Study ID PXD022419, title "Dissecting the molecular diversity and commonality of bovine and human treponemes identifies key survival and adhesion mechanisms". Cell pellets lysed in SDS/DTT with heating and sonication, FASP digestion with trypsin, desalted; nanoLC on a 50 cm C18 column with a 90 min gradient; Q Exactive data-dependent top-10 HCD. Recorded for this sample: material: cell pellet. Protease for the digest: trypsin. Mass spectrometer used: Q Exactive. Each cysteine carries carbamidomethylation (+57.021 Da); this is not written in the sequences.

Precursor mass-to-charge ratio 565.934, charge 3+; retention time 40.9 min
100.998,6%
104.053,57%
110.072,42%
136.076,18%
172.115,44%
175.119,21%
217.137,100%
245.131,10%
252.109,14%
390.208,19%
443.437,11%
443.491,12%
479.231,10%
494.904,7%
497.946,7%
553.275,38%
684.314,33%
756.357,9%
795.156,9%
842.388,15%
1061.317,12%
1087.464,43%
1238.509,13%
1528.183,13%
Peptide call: MIINHNMSAMYSQR
Assignment confidence: confident
Elemental formula: C70H114N22O21S3; Share of listed intensity explained: 73%; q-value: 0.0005; Source protein: Flagellin (HMPREF9195_00385, A0AA87NND2); Neutral mass: 1694.780 Da; Residues whose order the peaks leave open: M1-I2, I3-H5, N6-M7, S8-A9, S12-Q13
Annotated peaks:
  104.053 M immonium
  110.072 H immonium
  136.076 Y immonium
  175.119 y(1)
  217.137 a(2)
  245.131 b(2)
  252.109 internal NH
  390.208 y(3)
  553.275 y(4)
  684.314 y(5)
  842.388 y(7)
  1087.464 y(9)